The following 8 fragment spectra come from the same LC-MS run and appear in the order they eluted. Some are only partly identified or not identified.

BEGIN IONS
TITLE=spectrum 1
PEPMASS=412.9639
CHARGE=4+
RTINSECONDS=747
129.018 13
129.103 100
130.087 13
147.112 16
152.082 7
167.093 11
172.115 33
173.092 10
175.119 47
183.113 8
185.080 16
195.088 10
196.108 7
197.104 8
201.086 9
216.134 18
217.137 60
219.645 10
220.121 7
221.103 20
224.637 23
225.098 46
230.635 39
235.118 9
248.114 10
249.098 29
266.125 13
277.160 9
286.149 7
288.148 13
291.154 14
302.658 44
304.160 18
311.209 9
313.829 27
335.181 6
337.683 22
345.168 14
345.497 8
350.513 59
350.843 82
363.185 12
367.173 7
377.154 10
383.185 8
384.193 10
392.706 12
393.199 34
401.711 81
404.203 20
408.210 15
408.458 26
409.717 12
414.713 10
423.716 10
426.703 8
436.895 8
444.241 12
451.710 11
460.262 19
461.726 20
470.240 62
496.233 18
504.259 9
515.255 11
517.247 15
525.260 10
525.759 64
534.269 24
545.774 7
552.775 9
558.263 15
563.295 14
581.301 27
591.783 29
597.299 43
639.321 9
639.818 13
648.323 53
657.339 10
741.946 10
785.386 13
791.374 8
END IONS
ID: HSKLDQHQVDRER selected as M+1 (confidence 0.99)
Ions assigned:
m/z 401.711: y6^2
m/z 525.759: y8-17^2
m/z 470.240: y7^2
m/z 648.323: y10^2
m/z 175.119: y1
m/z 225.098: b2
m/z 230.635: y3^2
m/z 393.199: y6-17^2
m/z 591.783: y9^2
m/z 313.829: y7^3
m/z 581.301: b5
m/z 408.458: parent-17^4
m/z 534.269: y8^2
m/z 224.637: b4-18^2
m/z 337.683: y5^2
m/z 461.726: y7-17^2
m/z 460.262: y3
m/z 304.160: y2
m/z 216.134: int. SK
m/z 408.210: parent-18^4
m/z 558.263: y4-17
m/z 291.154: b5^2
m/z 563.295: b5-18
m/z 785.386: y6-17
m/z 266.125: int. QH
m/z 288.148: y4^2
m/z 639.818: y10-17^2
m/z 444.241: int. SKLD
m/z 392.706: y6-18^2
m/z 525.260: y8-18^2
m/z 414.713: b7-18^2
m/z 423.716: b7^2
m/z 504.259: y12^3
m/z 639.321: y10-18^2
m/z 197.104: a2
m/z 286.149: y2-18
m/z 335.181: b3-18

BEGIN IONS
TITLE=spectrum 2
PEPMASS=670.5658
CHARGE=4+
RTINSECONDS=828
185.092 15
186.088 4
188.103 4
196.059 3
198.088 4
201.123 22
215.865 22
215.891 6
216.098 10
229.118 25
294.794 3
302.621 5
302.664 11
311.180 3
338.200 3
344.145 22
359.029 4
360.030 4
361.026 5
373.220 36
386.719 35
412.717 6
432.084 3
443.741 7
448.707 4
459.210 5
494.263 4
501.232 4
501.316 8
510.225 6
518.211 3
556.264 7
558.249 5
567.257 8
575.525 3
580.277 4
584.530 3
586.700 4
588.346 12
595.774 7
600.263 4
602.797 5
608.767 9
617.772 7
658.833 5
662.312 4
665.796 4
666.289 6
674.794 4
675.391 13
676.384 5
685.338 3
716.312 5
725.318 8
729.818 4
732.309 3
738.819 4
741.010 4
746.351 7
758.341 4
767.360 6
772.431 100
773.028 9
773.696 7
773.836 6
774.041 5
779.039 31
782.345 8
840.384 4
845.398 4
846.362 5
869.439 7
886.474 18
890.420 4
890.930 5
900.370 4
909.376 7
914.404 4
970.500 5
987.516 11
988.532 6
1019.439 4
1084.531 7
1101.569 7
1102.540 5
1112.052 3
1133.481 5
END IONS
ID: LDDPPSHHTSTSSNTNTNPSSKPTR selected as M+1 (confidence 0.98)
Ions assigned:
m/z 772.431: y7
m/z 373.220: y3
m/z 386.719: y7^2
m/z 779.039: y22^3
m/z 229.118: b2
m/z 201.123: a2
m/z 344.145: b3
m/z 886.474: y8
m/z 185.092: int. PS
m/z 588.346: y5
m/z 987.516: y9
m/z 216.098: int. NT
m/z 501.316: y4
m/z 1101.569: y10
m/z 556.264: int. PPSHH
m/z 869.439: y8-17
m/z 1084.531: y10-17
m/z 443.741: y8^2
m/z 658.833: y12^2
m/z 459.210: int. PSHH
m/z 970.500: y9-17
m/z 890.930: y17^2 13C
m/z 846.362: b16^2
m/z 729.818: b14-18^2
m/z 198.088: int. NT-18
m/z 494.263: y9^2
m/z 738.819: b14^2
m/z 890.420: y17^2
m/z 188.103: int. NT-28
m/z 584.530: y22^4

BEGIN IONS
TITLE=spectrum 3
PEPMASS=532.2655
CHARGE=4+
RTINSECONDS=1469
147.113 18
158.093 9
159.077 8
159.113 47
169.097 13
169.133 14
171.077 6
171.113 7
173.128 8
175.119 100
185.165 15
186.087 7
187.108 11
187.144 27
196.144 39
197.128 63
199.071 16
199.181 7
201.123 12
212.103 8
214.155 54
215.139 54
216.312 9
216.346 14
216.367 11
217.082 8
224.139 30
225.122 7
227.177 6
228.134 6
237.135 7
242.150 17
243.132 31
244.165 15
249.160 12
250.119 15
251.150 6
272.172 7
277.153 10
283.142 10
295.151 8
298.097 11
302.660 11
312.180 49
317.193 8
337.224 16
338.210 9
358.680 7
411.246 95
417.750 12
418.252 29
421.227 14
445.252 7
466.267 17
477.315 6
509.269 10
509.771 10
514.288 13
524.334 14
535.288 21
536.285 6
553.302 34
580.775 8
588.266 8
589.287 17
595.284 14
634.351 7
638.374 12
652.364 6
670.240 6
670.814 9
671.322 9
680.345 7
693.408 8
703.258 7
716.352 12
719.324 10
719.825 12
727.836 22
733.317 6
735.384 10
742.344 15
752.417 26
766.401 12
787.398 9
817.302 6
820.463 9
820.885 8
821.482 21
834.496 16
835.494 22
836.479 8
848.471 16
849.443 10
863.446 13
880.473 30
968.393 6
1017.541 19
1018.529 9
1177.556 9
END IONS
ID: QILESVNYC[Carbamidomethyl]HQNNIVHR selected as M+2 (confidence 0.99)
Ions assigned:
m/z 175.119: y1
m/z 411.246: y3
m/z 214.155: a2
m/z 215.139: int. LE-28
m/z 312.180: y2
m/z 159.113: int. SV-28
m/z 553.302: b5-18
m/z 243.132: int. LE
m/z 224.139: b2-18
m/z 880.473: y7
m/z 752.417: y6
m/z 727.836: y11^2
m/z 1017.541: y8
m/z 466.267: b4-18
m/z 589.287: y9^2
m/z 242.150: b2
m/z 337.224: b3-18
m/z 199.071: int. ES-18
m/z 524.334: y4
m/z 863.446: y7-17
m/z 169.097: int. SV-18
m/z 766.401: b7-18
m/z 719.825: y11-17^2 13C
m/z 638.374: y5
m/z 298.097: int. C[Carbamidomethyl]H
m/z 187.108: int. SV
m/z 735.384: y6-17
m/z 509.771: y8^2 13C
m/z 719.324: y11-17^2
m/z 509.269: y8^2
m/z 670.814: y10^2
m/z 158.093: y1-17
m/z 1177.556: y9
m/z 338.210: b3-17
m/z 580.775: y9-17^2
m/z 217.082: int. ES
m/z 820.885: y13^2
m/z 295.151: y2-17
m/z 199.181: int. IL-28
m/z 225.122: b2-17
m/z 237.135: int. VH
m/z 227.177: int. IL
m/z 228.134: int. NI
m/z 652.364: b6-18

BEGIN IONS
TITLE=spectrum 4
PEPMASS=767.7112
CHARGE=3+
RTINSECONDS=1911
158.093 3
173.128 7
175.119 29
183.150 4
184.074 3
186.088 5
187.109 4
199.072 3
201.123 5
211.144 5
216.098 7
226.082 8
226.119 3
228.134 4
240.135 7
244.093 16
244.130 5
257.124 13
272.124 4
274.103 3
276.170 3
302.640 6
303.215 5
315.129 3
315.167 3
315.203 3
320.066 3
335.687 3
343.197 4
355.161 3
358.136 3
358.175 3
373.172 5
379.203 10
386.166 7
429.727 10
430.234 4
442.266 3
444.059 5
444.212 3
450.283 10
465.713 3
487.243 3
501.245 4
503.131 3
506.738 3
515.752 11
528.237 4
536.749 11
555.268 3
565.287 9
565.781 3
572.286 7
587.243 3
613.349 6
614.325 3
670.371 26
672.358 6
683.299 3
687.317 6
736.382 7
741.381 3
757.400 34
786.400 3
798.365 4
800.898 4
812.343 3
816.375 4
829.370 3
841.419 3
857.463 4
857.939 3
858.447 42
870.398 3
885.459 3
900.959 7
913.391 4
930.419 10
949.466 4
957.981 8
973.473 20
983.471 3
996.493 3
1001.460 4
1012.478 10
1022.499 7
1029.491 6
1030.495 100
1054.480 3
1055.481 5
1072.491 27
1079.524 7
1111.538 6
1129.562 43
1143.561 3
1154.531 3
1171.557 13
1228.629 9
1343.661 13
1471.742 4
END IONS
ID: AANENSLEKDVVGDTSGYFKR selected as M+1 (confidence 0.99)
Ions assigned:
m/z 1030.495: y9
m/z 1129.562: y10
m/z 858.447: y7
m/z 757.400: y6
m/z 175.119: y1
m/z 1072.491: b10
m/z 670.371: y5
m/z 973.473: y8
m/z 244.093: int. NE
m/z 1171.557: b11
m/z 1343.661: y12
m/z 257.124: b3
m/z 536.749: b10^2
m/z 515.752: y9^2
m/z 1012.478: y9-18
m/z 429.727: y7^2
m/z 450.283: y3
m/z 379.203: y6^2
m/z 565.287: y10^2
m/z 1228.629: y11
m/z 226.082: int. NE-18
m/z 957.981: y17^2
m/z 173.128: int. SL-28
m/z 1079.524: y19^2
m/z 216.098: int. NE-28
m/z 1022.499: y18^2
m/z 900.959: y16^2
m/z 386.166: b4
m/z 736.382: y13^2
m/z 613.349: y4
m/z 373.172: int. EKD
m/z 303.215: y2
m/z 1055.481: b10-18 13C
m/z 186.088: int. AN
m/z 201.123: int. SL
m/z 244.130: int. KD
m/z 343.197: int. KDV
m/z 528.237: b10-17^2
m/z 949.466: y17-17^2
m/z 272.124: int. VGD
m/z 1471.742: y13
m/z 800.898: y14^2
m/z 829.370: b8
m/z 812.343: b8-17
m/z 315.129: int. ANE
m/z 444.212: int. ENSL
m/z 487.243: y8^2
m/z 1054.480: b10-18
m/z 1154.531: b11-17
m/z 335.687: y5^2
m/z 358.136: int. NEN
m/z 683.299: b7-17
m/z 355.161: int. EKD-18
m/z 442.266: int. KDVV
m/z 274.103: int. GDT
m/z 315.167: int. NSL
m/z 587.243: b6
m/z 276.170: int. FK
m/z 1143.561: a11
m/z 158.093: y1-17
m/z 841.419: y7-17

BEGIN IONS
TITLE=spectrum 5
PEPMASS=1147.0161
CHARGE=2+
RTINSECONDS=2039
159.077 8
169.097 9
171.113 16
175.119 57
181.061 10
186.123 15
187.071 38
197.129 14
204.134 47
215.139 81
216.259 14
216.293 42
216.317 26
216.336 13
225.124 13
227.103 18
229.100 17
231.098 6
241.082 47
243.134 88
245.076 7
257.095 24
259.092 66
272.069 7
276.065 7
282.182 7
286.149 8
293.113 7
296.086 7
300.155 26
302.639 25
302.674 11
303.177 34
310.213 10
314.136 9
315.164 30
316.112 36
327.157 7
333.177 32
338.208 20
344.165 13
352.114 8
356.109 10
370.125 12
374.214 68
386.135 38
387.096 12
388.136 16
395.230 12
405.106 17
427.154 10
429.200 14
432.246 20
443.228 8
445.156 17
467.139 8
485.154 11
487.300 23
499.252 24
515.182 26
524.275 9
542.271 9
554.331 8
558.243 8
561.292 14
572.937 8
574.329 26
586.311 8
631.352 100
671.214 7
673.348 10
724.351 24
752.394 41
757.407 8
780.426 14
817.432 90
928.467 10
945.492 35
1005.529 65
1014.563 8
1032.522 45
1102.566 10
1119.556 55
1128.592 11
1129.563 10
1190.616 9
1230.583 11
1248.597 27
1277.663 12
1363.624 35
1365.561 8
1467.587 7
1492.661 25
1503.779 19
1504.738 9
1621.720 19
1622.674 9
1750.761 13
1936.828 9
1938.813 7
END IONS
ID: ELIGEEEEDESSQWGSLAQR selected as M+1 (confidence 0.99)
Ions assigned:
m/z 631.352: y6
m/z 817.432: y7
m/z 243.134: b2
m/z 215.139: a2
m/z 374.214: y3
m/z 259.092: int. EE
m/z 175.119: y1
m/z 1119.556: y10
m/z 241.082: int. EE-18
m/z 1032.522: y9
m/z 187.071: int. GE
m/z 316.112: int. GEE
m/z 1363.624: y12
m/z 945.492: y8
m/z 303.177: y2
m/z 1248.597: y11
m/z 574.329: y5
m/z 300.155: int. IGE
m/z 1492.661: y13
m/z 487.300: y4
m/z 338.208: b3-18
m/z 1621.720: y14
m/z 445.156: int. GEEE
m/z 171.113: int. IG
m/z 388.136: int. EEE
m/z 429.200: int. IGEE
m/z 225.124: b2-18
m/z 1750.761: y15
m/z 395.230: b4-18
m/z 370.125: int. EEE-18
m/z 1230.583: y11-18
m/z 928.467: y8-17
m/z 524.275: b5-18
m/z 1936.828: y17
m/z 286.149: y2-17
m/z 159.077: int. GE-28
m/z 245.076: int. ED
m/z 231.098: int. EE-28

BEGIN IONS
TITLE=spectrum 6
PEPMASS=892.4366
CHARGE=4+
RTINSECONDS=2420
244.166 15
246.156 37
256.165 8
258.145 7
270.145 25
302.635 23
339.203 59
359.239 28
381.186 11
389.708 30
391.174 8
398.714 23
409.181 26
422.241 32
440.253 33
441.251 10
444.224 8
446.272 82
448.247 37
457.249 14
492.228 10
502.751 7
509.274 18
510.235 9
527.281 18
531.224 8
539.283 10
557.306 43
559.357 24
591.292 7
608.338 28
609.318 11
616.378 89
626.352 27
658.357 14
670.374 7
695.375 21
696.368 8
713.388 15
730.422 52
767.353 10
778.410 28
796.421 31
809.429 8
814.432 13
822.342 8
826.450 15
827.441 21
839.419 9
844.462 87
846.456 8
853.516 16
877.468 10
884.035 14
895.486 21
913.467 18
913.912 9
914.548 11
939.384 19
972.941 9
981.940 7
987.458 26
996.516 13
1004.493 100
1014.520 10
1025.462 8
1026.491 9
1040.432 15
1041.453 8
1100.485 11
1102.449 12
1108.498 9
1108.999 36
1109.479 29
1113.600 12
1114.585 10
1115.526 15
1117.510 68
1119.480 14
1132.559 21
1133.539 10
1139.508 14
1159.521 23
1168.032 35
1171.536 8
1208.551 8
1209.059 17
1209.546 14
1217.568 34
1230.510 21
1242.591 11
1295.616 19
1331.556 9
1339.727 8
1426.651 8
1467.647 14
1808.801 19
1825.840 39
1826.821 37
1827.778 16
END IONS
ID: AFPQLTSVSTVVTPSSHPNFGDYQC[Carbamidomethyl]NNGLSLAR selected as M+2 (confidence 0.99)
Ions assigned:
m/z 1004.493: y9
m/z 616.378: y6
m/z 844.462: b8
m/z 446.272: y4
m/z 1117.510: y20^2
m/z 339.203: int. PQL
m/z 730.422: y7
m/z 557.306: b5
m/z 1825.840: y16
m/z 246.156: y2
m/z 1108.999: y20-17^2
m/z 1168.032: y21^2
m/z 1217.568: y22^2
m/z 440.253: int. PQLT
m/z 359.239: y3
m/z 626.352: int. PQLTSV
m/z 409.181: int. PSSH
m/z 987.458: y9-17
m/z 559.357: y5
m/z 1159.521: y21-17^2
m/z 1132.559: y10
m/z 827.441: b8-17
m/z 1295.616: y11
m/z 1808.801: y16-17
m/z 913.467: b9-18
m/z 527.281: int. PQLTS
m/z 1209.059: y22-17^2
m/z 826.450: b8-18
m/z 1115.526: y10-17
m/z 713.388: y7-17
m/z 658.357: b6
m/z 1467.647: y13
m/z 1113.600: b11-18
m/z 1014.520: b10-18
m/z 1114.585: b11-17
m/z 972.941: y17-18^2
m/z 1108.498: y20-18^2
m/z 444.224: b4
m/z 531.224: int. PNFGD
m/z 1025.462: y18^2
m/z 1208.551: y22-18^2
m/z 502.751: y9^2
m/z 258.145: int. GLS
m/z 981.940: y17^2

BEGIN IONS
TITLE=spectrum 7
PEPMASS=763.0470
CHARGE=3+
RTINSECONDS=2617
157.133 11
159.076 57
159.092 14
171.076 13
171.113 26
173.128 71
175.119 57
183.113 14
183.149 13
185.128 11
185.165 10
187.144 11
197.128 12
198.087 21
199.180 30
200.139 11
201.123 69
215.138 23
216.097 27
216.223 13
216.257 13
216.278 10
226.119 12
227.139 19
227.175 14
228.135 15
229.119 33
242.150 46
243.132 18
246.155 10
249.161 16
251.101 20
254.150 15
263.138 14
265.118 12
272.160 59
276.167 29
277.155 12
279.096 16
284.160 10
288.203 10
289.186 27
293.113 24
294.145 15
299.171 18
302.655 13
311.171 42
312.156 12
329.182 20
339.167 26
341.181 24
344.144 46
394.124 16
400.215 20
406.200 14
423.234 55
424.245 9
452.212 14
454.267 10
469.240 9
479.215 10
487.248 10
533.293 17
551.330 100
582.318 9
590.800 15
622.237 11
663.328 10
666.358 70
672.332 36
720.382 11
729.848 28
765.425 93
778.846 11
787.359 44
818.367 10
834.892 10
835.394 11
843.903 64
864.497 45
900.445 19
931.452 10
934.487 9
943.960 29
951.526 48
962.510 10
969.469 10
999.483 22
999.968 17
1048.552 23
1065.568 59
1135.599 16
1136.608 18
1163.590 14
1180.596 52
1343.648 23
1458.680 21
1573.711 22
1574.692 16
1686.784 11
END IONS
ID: TGLQSILDDYDNSVVDKFTR selected as M+1 (confidence 0.99)
Ions assigned:
m/z 551.330: y4
m/z 765.425: y6
m/z 173.128: int. SI-28
m/z 666.358: y5
m/z 201.123: int. SI
m/z 843.903: y14^2
m/z 1065.568: y9
m/z 272.160: b3
m/z 159.076: b2
m/z 175.119: y1
m/z 423.234: y3
m/z 1180.596: y10
m/z 951.526: y8
m/z 242.150: int. LQ
m/z 344.144: int. LDD
m/z 864.497: y7
m/z 787.359: y13^2
m/z 311.171: int. LQS-18
m/z 672.332: y11^2
m/z 229.119: int. LD
m/z 199.180: int. IL-28
m/z 943.960: y16^2
m/z 276.167: y2
m/z 729.848: y12^2
m/z 216.097: int. QS
m/z 171.113: int. GL
m/z 1343.648: y11
m/z 999.483: y17-17^2
m/z 1573.711: y13
m/z 198.087: int. QS-18
m/z 1458.680: y12
m/z 400.215: b4
m/z 251.101: int. DY-28
m/z 329.182: int. LQS
m/z 900.445: y15^2
m/z 299.171: int. GLQ
m/z 533.293: y9^2
m/z 394.124: int. DDY
m/z 279.096: int. DY
m/z 254.150: b3-18
m/z 590.800: y10^2
m/z 227.175: int. IL
m/z 183.113: int. SI-18
m/z 835.394: y14-17^2
m/z 778.846: y13-17^2
m/z 1686.784: y14
m/z 663.328: y11-18^2
m/z 487.248: b5
m/z 834.892: y14-18^2
m/z 469.240: b5-18

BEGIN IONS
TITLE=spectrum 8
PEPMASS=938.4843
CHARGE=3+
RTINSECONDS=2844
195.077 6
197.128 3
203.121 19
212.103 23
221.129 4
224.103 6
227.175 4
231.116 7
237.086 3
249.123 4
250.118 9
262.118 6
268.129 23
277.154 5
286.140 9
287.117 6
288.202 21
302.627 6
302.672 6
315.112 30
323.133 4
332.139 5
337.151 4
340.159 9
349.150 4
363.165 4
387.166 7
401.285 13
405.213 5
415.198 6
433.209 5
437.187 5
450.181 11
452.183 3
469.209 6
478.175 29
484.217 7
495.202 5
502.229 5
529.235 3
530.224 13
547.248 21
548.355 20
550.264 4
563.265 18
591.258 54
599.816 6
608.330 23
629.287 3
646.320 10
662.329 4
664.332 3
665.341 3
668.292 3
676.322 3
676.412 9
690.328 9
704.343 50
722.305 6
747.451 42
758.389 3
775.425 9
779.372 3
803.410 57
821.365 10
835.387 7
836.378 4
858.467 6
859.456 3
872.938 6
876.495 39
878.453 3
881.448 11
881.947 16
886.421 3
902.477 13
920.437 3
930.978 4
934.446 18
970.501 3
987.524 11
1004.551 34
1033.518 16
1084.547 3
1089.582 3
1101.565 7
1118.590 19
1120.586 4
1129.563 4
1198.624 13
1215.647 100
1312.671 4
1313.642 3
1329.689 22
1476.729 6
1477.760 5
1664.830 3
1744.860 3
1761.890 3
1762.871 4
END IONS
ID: VM[Oxidation]PGC[Carbamidomethyl]YLIVPSTFNPNQEAQFIIR selected as M+3 (confidence 0.50); or VMPGC[Carbamidomethyl]YLIVP[Oxidation]STFNPNQEAQFIIR selected as M+3 (confidence 0.25); or VMP[Oxidation]GC[Carbamidomethyl]YLIVPSTFNPNQEAQFIIR selected as M+3 (confidence 0.10)
Positional isomers that this scan does not fully resolve.
Ions assigned (best match):
m/z 1215.647: y10
m/z 591.258: int. PGC[Carbamidomethyl]YL
m/z 704.343: int. PGC[Carbamidomethyl]YLI
m/z 747.451: y6
m/z 876.495: y7
m/z 1004.551: y8
m/z 315.112: int. PGC[Carbamidomethyl]
m/z 478.175: int. PGC[Carbamidomethyl]Y
m/z 268.129: int. PST-18
m/z 608.330: y10^2
m/z 1329.689: y11
m/z 547.248: int. PSTFN
m/z 288.202: y2
m/z 548.355: y4
m/z 1118.590: y9
m/z 881.947: y15^2 13C
m/z 401.285: y3
m/z 1198.624: y10-17
m/z 881.448: y15^2
m/z 987.524: y17^2
m/z 676.412: y5
m/z 340.159: int. PNQ
m/z 286.140: int. PST
m/z 1101.565: y9-17
m/z 599.816: y10-17^2
m/z 872.938: y15-17^2
m/z 433.209: int. PSTF
m/z 437.187: int. C[Carbamidomethyl]YL
m/z 930.978: y16^2
m/z 363.165: int. TFN
m/z 1312.671: y11-17
m/z 665.341: y11^2
m/z 1664.830: y14
m/z 1744.860: y15-17
m/z 1761.890: y15

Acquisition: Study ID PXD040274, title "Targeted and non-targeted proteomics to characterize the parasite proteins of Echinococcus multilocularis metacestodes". The sample was sourced from Echinococcus multilocularis. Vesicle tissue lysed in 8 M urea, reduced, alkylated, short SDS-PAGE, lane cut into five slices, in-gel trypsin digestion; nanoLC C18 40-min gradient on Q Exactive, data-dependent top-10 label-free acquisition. The sample: material: metacestode vesicle tissue; method: nanoLC C18, Q Exactive, data-dependent label-free. Digestion enzyme: trypsin. Which fragmentation method? HCD.